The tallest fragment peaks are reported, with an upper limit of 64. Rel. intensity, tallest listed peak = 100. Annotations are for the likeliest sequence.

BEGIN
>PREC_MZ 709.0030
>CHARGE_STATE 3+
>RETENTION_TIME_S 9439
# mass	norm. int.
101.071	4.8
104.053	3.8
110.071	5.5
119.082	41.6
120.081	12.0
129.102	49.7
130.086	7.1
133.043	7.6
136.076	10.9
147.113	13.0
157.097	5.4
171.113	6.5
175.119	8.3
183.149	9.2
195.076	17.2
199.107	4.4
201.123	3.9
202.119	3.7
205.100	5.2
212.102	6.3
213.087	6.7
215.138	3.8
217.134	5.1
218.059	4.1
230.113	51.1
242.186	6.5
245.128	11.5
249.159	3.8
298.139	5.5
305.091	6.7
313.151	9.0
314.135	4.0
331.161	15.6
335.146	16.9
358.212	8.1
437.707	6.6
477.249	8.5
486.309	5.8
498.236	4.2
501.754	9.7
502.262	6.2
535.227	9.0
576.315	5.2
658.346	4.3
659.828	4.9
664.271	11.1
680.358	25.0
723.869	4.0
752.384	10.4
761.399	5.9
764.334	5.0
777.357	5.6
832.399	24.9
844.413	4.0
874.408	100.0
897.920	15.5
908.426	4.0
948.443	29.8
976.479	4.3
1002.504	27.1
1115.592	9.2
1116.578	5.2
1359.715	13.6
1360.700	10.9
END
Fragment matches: y1 (175.119); y2 (335.146); y4 (535.227); y5 (664.271); y6 (777.357); y7 (874.408); y7^2 (437.707); y8 (1002.504); y8^2 (501.754); y9 (1115.592); y11 (1359.715); y11^2 (680.358); y12^2 (723.869); y13^2 (752.384); y14^2 (832.399); y15^2 (897.920); y16^2 (948.443); b2 (230.113); b3 (331.161); b2-H2O (212.102); b2-NH3 (213.087); b3-H2O (313.151); b3-NH3 (314.135); a2 (202.119); internal PF-CO (217.134); internal C[Carbamidomethyl]G (218.059); internal IK (242.186); internal PF (245.128); internal C[Carbamidomethyl]GS (305.091); internal PFI (358.212); internal PFIK (486.309); imm(Q) (101.071); imm(M) (104.053); imm(F) (120.081); imm(C(cam)) (133.043)
Best hit: TQTMC[Carbamidomethyl]GSPFIKPIEAEC[Carbamidomethyl]R - very high
Modified residues: carbamidomethylation on C5 and carbamidomethylation on C17
Elemental formula: C89H145N25O29S3
Mass error: +3.3 ppm
Share of listed intensity explained: 65%
Backbone bonds with an ion: 14 of 17
Protein match: Dynein axonemal heavy chain 3 (DNAH3, Q8TD57)
Location: 1050-1067
Residues whose order the peaks leave open: T1-Q2, P8-F9, A15-E16

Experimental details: The sample is from Homo sapiens. Recorded for this sample: material: ejaculated spermatozoa. Digest: trypsin. Fragmentation method: HCD.